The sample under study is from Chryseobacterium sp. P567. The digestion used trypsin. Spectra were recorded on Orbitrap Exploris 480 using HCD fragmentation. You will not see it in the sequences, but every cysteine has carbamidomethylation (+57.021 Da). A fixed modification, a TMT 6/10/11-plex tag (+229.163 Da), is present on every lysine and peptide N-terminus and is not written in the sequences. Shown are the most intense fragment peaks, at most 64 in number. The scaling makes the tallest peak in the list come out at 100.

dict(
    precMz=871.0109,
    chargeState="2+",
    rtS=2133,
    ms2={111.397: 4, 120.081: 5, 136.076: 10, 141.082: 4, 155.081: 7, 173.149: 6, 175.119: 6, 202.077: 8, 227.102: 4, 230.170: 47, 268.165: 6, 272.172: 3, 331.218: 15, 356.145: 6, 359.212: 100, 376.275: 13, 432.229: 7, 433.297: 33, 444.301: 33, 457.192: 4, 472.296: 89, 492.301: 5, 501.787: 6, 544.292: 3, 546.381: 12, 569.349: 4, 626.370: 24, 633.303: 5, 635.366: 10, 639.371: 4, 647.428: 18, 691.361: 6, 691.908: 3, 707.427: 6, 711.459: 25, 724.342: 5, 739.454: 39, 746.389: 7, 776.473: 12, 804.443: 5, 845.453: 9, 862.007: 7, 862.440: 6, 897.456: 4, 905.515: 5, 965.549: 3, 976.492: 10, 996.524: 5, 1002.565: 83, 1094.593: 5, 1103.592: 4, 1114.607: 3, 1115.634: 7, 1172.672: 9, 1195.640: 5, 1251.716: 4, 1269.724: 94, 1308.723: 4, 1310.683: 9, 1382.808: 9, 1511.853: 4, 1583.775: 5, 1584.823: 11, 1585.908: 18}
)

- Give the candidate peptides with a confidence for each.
  EIPGLPEETIGK (0.99)

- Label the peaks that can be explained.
  y1 at 376.275, y2 at 433.297, y3 at 546.381, y4 at 647.428, y5 at 776.473, y6 at 905.515, y7 at 1002.565, y7^2 at 501.787, y9 at 1172.672, y10 at 1269.724, y10^2 at 635.366, y11 at 1382.808, y11^2 at 691.908, b1 at 359.212, b2 at 472.296, b3 at 569.349, b4 at 626.370, b5 at 739.454, b7 at 965.549, b8 at 1094.593, b9 at 1195.640, b10 at 1308.723, y10-18 at 1251.716, a1 at 331.218, a2 at 444.301, a5 at 711.459, parent-18^2 at 862.007, int(PG) at 155.081, int(PE) at 227.102, int(IPG) at 268.165, int(PEE) at 356.145, int(PEET) at 457.192, intact tag at 230.170

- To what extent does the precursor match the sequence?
  Since the calculated m/z is 871.0110, the error works out to -0.1 ppm.

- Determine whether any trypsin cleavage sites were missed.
  Missed sites: 0.